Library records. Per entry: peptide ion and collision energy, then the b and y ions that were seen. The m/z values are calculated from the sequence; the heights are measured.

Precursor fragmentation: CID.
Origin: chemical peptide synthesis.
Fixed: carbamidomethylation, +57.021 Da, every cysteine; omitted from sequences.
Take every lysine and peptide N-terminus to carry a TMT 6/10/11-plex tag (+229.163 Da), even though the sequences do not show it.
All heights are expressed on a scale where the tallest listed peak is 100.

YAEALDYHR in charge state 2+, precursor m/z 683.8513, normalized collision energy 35
m/z:892.461; int:100; annotation:b6+
m/z:475.241; int:79; annotation:y3+
m/z:593.313; int:17; annotation:b3+
m/z:1192.584; int:16; annotation:b8+
m/z:774.389; int:14; annotation:y6+
m/z:974.469; int:12; annotation:y8+
m/z:1055.525; int:12; annotation:b7+
m/z:664.350; int:9; annotation:b4+
m/z:777.434; int:9; annotation:b5+
m/z:393.234; int:8; annotation:b1+
m/z:596.795; int:7; annotation:b8++
m/z:464.271; int:6; annotation:b2+
m/z:903.432; int:5; annotation:y7+
m/z:590.268; int:4; annotation:y4+
m/z:703.352; int:3; annotation:y5+
m/z:312.178; int:1; annotation:y2+
m/z:452.220; int:1; annotation:y7++

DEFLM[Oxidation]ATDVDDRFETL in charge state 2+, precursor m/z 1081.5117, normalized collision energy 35
m/z:780.389; int:100; annotation:y6+
m/z:994.484; int:69; annotation:y8+
m/z:665.362; int:46; annotation:y5+
m/z:965.441; int:38; annotation:b14++
m/z:1053.512; int:38; annotation:b7+
m/z:1168.539; int:38; annotation:b8+
m/z:1382.635; int:38; annotation:b10+
m/z:734.392; int:31; annotation:b4+
m/z:1015.964; int:31; annotation:b15++
m/z:621.308; int:23; annotation:b3+
m/z:909.417; int:23; annotation:y15++
m/z:1497.662; int:23; annotation:b11+
m/z:345.197; int:15; annotation:b1+
m/z:474.240; int:15; annotation:b2+
m/z:881.428; int:15; annotation:b5+
m/z:895.416; int:15; annotation:y7+
m/z:1210.559; int:15; annotation:y10+
m/z:1281.596; int:15; annotation:y11+
m/z:827.385; int:8; annotation:b12++
m/z:952.465; int:8; annotation:b6+
m/z:1109.511; int:8; annotation:y9+
m/z:1267.608; int:8; annotation:b9+

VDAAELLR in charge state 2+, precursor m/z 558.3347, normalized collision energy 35
m/z:672.404; int:100; annotation:y6+
m/z:715.382; int:97; annotation:b5+
m/z:444.266; int:83; annotation:b2+
m/z:828.466; int:63; annotation:b6+
m/z:401.287; int:50; annotation:y3+
m/z:941.551; int:39; annotation:b7+
m/z:787.431; int:37; annotation:y7+
m/z:175.119; int:19; annotation:y1+
m/z:586.340; int:18; annotation:b4+
m/z:329.239; int:12; annotation:b1+
m/z:301.187; int:11; annotation:y5++
m/z:515.303; int:11; annotation:b3+
m/z:601.367; int:6; annotation:y5+
m/z:530.330; int:3; annotation:y4+
m/z:288.203; int:2; annotation:y2+

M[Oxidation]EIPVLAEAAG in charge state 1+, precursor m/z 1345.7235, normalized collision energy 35
m/z:1270.691; int:100; annotation:b10+
m/z:1199.654; int:70; annotation:b9+
m/z:619.332; int:68; annotation:b3+
m/z:1128.617; int:58; annotation:b8+
m/z:928.538; int:40; annotation:b6+
m/z:999.575; int:38; annotation:b7+
m/z:815.453; int:31; annotation:b5+
m/z:506.248; int:18; annotation:b2+
m/z:727.398; int:12; annotation:y8+
m/z:716.385; int:4; annotation:b4+
m/z:840.483; int:2; annotation:y9+
m/z:969.525; int:1; annotation:y10+

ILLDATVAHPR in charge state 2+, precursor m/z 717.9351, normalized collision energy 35
m/z:684.449; int:100; annotation:b4+
m/z:751.421; int:90; annotation:y7+
m/z:343.254; int:72; annotation:b1+
m/z:1092.616; int:57; annotation:y10+
m/z:866.448; int:36; annotation:y8+
m/z:1026.640; int:34; annotation:b8+
m/z:456.338; int:33; annotation:b2+
m/z:979.532; int:29; annotation:y9+
m/z:569.422; int:21; annotation:b3+
m/z:680.384; int:16; annotation:y6+
m/z:630.879; int:12; annotation:b10++
m/z:856.534; int:12; annotation:b6+
m/z:1163.699; int:12; annotation:b9+
m/z:272.172; int:11; annotation:y2+
m/z:582.353; int:10; annotation:b9++
m/z:579.336; int:9; annotation:y5+
m/z:755.486; int:9; annotation:b5+
m/z:409.231; int:7; annotation:y3+
m/z:480.268; int:7; annotation:y4+
m/z:955.603; int:7; annotation:b7+
m/z:1260.751; int:5; annotation:b10+
m/z:376.214; int:4; annotation:y7++
m/z:490.270; int:2; annotation:y9++
m/z:546.812; int:1; annotation:y10++

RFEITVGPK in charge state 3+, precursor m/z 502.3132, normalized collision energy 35
m/z:488.295; int:100; annotation:b6++
m/z:530.350; int:74; annotation:y3+
m/z:473.328; int:57; annotation:y2+
m/z:516.806; int:51; annotation:b7++
m/z:376.276; int:50; annotation:y1+
m/z:438.761; int:43; annotation:b5++
m/z:331.695; int:33; annotation:b3++
m/z:237.168; int:20; annotation:y2++
m/z:629.418; int:20; annotation:y4+
m/z:486.800; int:15; annotation:y7++
m/z:388.237; int:9; annotation:b4++
m/z:730.466; int:9; annotation:y5+
m/z:265.679; int:8; annotation:y3++
m/z:775.466; int:7; annotation:b4+
m/z:876.514; int:7; annotation:b5+
m/z:975.582; int:7; annotation:b6+
m/z:565.332; int:6; annotation:b8++
m/z:843.550; int:6; annotation:y6+
m/z:1032.604; int:6; annotation:b7+
m/z:386.271; int:4; annotation:b1+
m/z:560.334; int:4; annotation:y8++
m/z:662.382; int:4; annotation:b3+
m/z:315.213; int:3; annotation:y4++
m/z:422.279; int:3; annotation:y6++
m/z:193.639; int:2; annotation:b1++
m/z:267.173; int:2; annotation:b2++
m/z:365.737; int:2; annotation:y5++
m/z:533.340; int:2; annotation:b2+

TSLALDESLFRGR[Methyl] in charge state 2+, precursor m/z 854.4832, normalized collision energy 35
m/z:830.482; int:100; annotation:b6+
m/z:878.484; int:43; annotation:y7+
m/z:749.442; int:16; annotation:y6+
m/z:959.525; int:12; annotation:b7+
m/z:602.371; int:10; annotation:b4+
m/z:715.455; int:9; annotation:b5+
m/z:760.420; int:9; annotation:b12++
m/z:531.334; int:8; annotation:b3+
m/z:731.909; int:8; annotation:b11++
m/z:689.378; int:5; annotation:y12++
m/z:1519.832; int:5; annotation:b12+
m/z:418.250; int:4; annotation:b2+
m/z:645.862; int:4; annotation:y11++
m/z:1159.641; int:4; annotation:b9+
m/z:331.218; int:3; annotation:b1+
m/z:662.410; int:3; annotation:y5+
m/z:993.511; int:3; annotation:y8+
m/z:1046.557; int:3; annotation:b8+
m/z:439.746; int:2; annotation:y7++
m/z:549.326; int:2; annotation:y4+
m/z:1106.595; int:2; annotation:y9+
m/z:1177.632; int:2; annotation:y10+
m/z:1290.716; int:2; annotation:y11+
m/z:1377.749; int:2; annotation:y12+
m/z:1462.810; int:2; annotation:b11+
m/z:402.257; int:1; annotation:y3+
m/z:497.259; int:1; annotation:y8++
m/z:553.801; int:1; annotation:y9++
m/z:589.320; int:1; annotation:y10++
m/z:1306.709; int:1; annotation:b10+

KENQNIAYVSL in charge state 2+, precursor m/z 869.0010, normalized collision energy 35
m/z:710.403; int:100; annotation:b8++
m/z:759.938; int:83; annotation:b9++
m/z:628.872; int:64; annotation:b7++
m/z:593.353; int:25; annotation:b6++
m/z:803.454; int:18; annotation:b10++
m/z:536.811; int:16; annotation:b5++
m/z:1185.699; int:4; annotation:b6+
m/z:1256.736; int:4; annotation:b7+
m/z:716.471; int:2; annotation:b2+
m/z:1072.615; int:2; annotation:b5+
m/z:958.572; int:1; annotation:b4+
m/z:1419.800; int:1; annotation:b8+